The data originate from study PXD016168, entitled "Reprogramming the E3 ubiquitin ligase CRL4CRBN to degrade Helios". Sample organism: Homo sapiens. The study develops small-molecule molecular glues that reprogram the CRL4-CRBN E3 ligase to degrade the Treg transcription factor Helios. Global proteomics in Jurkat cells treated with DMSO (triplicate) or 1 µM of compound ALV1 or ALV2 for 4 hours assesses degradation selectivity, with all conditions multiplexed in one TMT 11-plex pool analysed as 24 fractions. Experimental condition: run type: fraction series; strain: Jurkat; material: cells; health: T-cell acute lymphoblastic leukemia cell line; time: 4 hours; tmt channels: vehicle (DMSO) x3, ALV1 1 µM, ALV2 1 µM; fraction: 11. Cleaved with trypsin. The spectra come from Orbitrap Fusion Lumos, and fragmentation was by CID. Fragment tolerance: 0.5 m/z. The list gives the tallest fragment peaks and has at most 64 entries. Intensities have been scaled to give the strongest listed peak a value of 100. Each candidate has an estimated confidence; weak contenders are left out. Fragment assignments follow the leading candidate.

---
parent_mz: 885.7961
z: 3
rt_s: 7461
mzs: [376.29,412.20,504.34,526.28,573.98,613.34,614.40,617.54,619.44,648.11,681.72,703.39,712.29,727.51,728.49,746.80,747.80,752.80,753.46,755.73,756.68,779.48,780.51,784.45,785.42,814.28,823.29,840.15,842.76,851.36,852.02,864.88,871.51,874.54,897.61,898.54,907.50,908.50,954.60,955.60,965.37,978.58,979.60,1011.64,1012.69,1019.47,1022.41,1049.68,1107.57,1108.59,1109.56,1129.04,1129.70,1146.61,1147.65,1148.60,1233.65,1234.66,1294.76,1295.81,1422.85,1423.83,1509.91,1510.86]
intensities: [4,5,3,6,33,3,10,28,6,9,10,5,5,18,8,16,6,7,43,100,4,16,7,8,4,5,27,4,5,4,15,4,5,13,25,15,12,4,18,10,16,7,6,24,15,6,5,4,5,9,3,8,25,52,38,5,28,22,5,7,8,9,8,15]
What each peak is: 755.73 = b14++, 1146.61 = y8, 1147.65 = y8 iso1, 573.98 = y8++, 617.54 = y9++, 1233.65 = y9, 823.29 = y12++, 897.61 = b8, 1011.64 = b10, 1234.66 = y9 iso1, 727.51 = b6, 954.60 = b9, 779.48 = y4, 965.37 = y16++, 1012.69 = b10 iso1, 898.54 = b8 iso1, 907.50 = y5, 614.40 = b5, 955.60 = b9 iso1, 1423.83 = b13 iso1, 1108.59 = b11, 648.11 = b12++, 1509.91 = b14, 784.45 = b7, 1422.85 = b13, 728.49 = b6 iso1, 780.51 = y4 iso1, 978.58 = y6, 619.44 = y3, 526.28 = b4-NH3, 1294.76 = b12, 376.29 = y1, 785.42 = b7 iso1, 908.50 = y5 iso1, 851.36 = y13++, 1049.68 = y7, 504.34 = y2, 1109.56 = b11 iso1
ID: [+229.1629]-AGNAALGLGGPWQSPAAQC[+57.0215]DQK[+229.1629]
Confidence in the match: 99%
Alternative assignments: none
Mods: a TMT 6/10/11-plex tag on the N-terminus, carbamidomethylation on C19 and a TMT 6/10/11-plex tag on K22
Theoretical neutral mass: 2654.3641 Da
Bond coverage: 17 of 21
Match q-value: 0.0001
Source protein: Protein DGCR6L (DGCR6L, Q9BY27)
Protein positions: 193-214
Observed mass: 2654.366 Da